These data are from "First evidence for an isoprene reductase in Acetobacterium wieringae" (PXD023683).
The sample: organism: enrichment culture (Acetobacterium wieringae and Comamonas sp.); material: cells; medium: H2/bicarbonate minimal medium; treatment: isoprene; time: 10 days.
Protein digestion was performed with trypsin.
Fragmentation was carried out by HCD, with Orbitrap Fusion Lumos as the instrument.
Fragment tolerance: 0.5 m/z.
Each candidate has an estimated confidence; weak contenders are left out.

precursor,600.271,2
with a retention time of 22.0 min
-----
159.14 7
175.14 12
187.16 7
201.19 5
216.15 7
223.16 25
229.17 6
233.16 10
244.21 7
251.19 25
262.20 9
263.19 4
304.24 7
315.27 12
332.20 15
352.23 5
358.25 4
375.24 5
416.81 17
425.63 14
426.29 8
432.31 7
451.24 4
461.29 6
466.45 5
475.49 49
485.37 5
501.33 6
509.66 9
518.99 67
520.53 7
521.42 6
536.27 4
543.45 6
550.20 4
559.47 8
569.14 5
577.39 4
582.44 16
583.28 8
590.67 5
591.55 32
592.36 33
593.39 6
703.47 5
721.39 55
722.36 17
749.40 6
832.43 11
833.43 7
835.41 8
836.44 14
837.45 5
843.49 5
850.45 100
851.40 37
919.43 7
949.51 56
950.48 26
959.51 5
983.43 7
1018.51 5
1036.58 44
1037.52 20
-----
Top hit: YSVEEC(+57.02)KER
Match confidence: confident
Runners-up: -
Modifications: carbamidomethylation on C6 | Formula: C49H78N14O19S | Calculated mass: 1198.5288 Da | Bond coverage: 8 of 8 | Order taken from the database: none
Fragment ions: y6 850.45, y8 2+ 518.99, y7 949.51, y5 721.39, y7 2+ 475.49, y8 1036.58, y6 M+1 851.40, y4 592.36, parent-H2O 2+ 591.55, y7 M+1 950.48, a2 223.16, b2 251.19, y8 M+1 1037.52, y6-H2O 2+ 416.81, y5 M+1 722.36, b3-H2O 332.20, y6 2+ 425.63, y1 175.14, y6-H2O 832.43, b2-H2O 233.16, y2 304.24, y3 432.31, y4 M+1 593.39, b4-H2O 461.29, y8-H2O 1018.51, y5-H2O 703.47, a4 451.24